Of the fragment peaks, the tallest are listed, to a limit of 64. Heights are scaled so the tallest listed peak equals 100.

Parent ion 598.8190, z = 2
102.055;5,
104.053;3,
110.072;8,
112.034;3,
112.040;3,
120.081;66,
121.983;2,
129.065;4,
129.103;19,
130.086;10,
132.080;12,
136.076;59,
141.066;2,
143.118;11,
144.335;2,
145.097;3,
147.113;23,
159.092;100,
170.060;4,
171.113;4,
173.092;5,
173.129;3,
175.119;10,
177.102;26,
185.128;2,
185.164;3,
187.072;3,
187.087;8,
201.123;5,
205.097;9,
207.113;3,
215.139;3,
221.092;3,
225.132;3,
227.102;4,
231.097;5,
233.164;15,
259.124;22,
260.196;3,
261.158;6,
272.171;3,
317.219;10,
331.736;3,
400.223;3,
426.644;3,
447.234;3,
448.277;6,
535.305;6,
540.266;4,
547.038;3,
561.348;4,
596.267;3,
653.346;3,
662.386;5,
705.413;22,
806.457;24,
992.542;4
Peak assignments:
ion	m/z
y1	147.113
y2	260.196
y4	448.277
y5	535.305
y7	705.413
y8	806.457
y9	992.542
b2	205.097
y1-H2O	129.103
y1-NH3	130.086
b2-H2O	187.087
a2	177.102
GL-CO internal	143.118
GL internal	171.113
LS-CO internal	173.129
LS internal	201.123
TL internal	215.139
imm. F	120.081
imm. W	159.092
Best match: GFWTGLSSTLK
Assignment confidence: 99%
Modified residues: none
Elemental formula: C56H85N13O16
Share of listed intensity explained: 59%
Observed mass: 1195.623 Da
Order not fixed by the main ion series: G1-F2, G5-L6, S8-T9

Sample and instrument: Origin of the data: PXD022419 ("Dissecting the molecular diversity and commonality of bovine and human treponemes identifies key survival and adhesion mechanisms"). Recorded for this sample: organism: Treponema pedis; material: cell pellet. Proteins were subjected to digestion with trypsin. The peptides were measured on Q Exactive.